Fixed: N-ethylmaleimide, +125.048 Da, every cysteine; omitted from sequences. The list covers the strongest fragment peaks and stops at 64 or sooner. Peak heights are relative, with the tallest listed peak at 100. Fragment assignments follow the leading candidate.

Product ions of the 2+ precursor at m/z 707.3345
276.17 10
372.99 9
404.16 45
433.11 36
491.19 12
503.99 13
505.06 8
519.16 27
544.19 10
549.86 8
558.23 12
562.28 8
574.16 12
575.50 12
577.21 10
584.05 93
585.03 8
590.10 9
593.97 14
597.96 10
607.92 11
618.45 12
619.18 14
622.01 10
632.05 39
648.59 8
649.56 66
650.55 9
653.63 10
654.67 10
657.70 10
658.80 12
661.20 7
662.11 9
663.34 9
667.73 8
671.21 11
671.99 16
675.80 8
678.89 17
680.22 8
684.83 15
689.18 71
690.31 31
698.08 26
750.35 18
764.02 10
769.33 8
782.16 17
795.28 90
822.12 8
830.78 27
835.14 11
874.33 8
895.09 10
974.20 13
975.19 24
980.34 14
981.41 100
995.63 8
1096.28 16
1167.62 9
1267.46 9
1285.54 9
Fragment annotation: y(7)+ (981.41), y(8)++ (584.05), y(6)+ (795.28), y(9)++ (649.56), y(3)+ (404.16), b(3)+ (433.11), y(4)+ (519.16), precursor-H2O++ (698.08), b(5)+ (782.16), b(4)+ (619.18), y(7)++ (491.19), y(8)+ (1167.62), b(9)+ (1267.46)
Candidate peptides: {"DMWWYLDTRK": 0.99}
PTMs: none | Chemical formula: C66H92N16O17S | Theoretical neutral mass: 1412.6547 Da | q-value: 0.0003 | Observed mass: 1412.654 Da | Order not fixed by the main ion series: T8-R9

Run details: enzyme=trypsin. Spectra were acquired by CID fragmentation; the instrument was Orbitrap Fusion Lumos. The fragment scans are low resolution (about ±0.5 m/z).